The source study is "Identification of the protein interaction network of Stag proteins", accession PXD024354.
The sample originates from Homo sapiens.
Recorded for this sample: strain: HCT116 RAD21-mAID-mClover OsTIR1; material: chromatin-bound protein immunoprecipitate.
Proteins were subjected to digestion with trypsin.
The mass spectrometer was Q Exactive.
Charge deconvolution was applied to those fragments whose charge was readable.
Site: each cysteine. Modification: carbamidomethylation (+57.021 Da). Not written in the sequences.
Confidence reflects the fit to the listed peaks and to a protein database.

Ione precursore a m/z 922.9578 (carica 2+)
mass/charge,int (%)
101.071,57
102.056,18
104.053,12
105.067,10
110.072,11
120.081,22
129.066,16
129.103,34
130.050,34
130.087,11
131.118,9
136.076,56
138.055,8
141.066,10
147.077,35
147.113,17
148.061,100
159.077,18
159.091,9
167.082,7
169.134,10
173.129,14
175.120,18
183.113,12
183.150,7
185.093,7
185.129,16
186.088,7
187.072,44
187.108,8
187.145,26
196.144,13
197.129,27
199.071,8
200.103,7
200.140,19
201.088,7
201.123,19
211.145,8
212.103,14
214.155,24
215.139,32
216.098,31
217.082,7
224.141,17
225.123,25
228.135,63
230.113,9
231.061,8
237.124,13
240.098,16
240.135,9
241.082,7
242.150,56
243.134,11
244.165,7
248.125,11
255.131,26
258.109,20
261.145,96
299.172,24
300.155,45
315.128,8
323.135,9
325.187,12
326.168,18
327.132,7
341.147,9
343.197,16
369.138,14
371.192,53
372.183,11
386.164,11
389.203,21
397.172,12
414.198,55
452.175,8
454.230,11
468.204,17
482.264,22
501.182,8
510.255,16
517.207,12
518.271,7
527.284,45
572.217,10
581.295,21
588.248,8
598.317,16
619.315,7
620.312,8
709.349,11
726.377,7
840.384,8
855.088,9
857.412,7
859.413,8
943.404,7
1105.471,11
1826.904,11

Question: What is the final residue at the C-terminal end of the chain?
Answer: It is glutamate (E).

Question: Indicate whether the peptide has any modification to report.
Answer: Negative.

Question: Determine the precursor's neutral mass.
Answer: Take the m/z, subtract 1.00728, multiply what remains by 2, and you get 1843.901 Da.

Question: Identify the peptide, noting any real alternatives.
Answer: DALNLAQMQEQTLQLE [0.99]

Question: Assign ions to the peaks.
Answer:
| m/z | ion |
|---|---|
| 101.071 | immonium Q |
| 102.056 | immonium E |
| 104.053 | immonium M |
| 130.050 | y1-H2O |
| 148.061 | y1 |
| 159.077 | a2 |
| 187.072 | b2 |
| 243.134 | y2-H2O |
| 261.145 | y2 |
| 299.172 | internal ALN |
| 300.155 | b3 |
| 325.187 | internal QTL-H2O |
| 343.197 | internal QTL |
| 371.192 | y3-H2O |
| 386.164 | internal QEQ |
| 389.203 | y3 |
| 397.172 | b4-NH3 |
| 414.198 | b4 |
| 510.255 | b5-NH3 |
| 517.207 | internal QMQE |
| 527.284 | b5 |
| 581.295 | b6-NH3 |
| 598.317 | b6 |
| 709.349 | b7-NH3 |
| 726.377 | b7 |
| 840.384 | b8-NH3 |
| 857.412 | b8 |

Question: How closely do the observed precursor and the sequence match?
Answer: The m/z should be 922.9566 in theory, so the error is +1.3 ppm.

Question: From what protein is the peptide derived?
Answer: ATPase family AAA domain-containing protein 3A (ATAD3A, Q9NVI7), residues 73 to 88 (shared; other genes: 1).

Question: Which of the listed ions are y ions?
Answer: y1, y2 and y3.